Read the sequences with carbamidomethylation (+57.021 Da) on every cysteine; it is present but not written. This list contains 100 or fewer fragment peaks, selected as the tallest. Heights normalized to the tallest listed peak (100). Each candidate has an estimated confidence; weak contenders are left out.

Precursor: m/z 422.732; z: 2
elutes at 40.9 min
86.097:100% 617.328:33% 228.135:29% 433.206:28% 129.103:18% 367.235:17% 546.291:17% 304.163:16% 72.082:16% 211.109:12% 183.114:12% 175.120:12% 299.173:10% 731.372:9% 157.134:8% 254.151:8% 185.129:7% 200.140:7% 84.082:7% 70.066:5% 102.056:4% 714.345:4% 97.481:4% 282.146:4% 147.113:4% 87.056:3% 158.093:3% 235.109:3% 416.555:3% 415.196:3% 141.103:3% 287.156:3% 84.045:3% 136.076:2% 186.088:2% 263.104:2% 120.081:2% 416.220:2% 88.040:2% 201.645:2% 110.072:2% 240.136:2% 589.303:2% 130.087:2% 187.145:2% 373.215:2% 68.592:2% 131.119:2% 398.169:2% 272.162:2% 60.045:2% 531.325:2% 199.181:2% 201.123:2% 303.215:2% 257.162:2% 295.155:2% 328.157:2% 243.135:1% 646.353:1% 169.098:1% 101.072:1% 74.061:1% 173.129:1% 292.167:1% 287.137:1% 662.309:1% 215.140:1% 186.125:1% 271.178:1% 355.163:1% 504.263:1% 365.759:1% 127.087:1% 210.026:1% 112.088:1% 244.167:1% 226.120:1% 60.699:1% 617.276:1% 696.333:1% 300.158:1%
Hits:
1. LNALEER (almost certain, 99%)
Calculated mass: 843.4450 Da; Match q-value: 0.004; Precursor neutral mass: 843.449 Da; Specificity: one end was not made by the enzyme; Residues the ladder does not order: none
Ion assignments: 175.120 [y1]; 304.163 [y2]; 433.206 [y3]; 546.291 [y4]; 617.328 [y5]; 731.372 [y6]; 228.135 [b2]; 299.173 [b3]; 158.093 [y1-NH3]; 287.137 [y2-NH3]; 415.196 [y3-H2O]; 714.345 [y6-NH3]; 211.109 [b2-NH3]; 282.146 [b3-NH3]; 200.140 [a2]; 271.178 [a3]; 157.134 [AL-CO internal]; 185.129 [AL internal]; 186.088 [NA internal]; 215.140 [LE-CO internal]; 243.135 [LE internal]; 84.045 [Imm-E-H2O]; 86.097 [Imm-L/I]; 87.056 [Imm-N]; 102.056 [Imm-E]; 112.088 [Imm-R-NH3]

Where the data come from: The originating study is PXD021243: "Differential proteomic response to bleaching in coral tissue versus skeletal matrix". Sample conditions: organism: Montipora capitata; material: skeletal matrix; treatment: non-bleached. The digesting enzyme was trypsin. MS instrument: Q Exactive | fragmentation: HCD.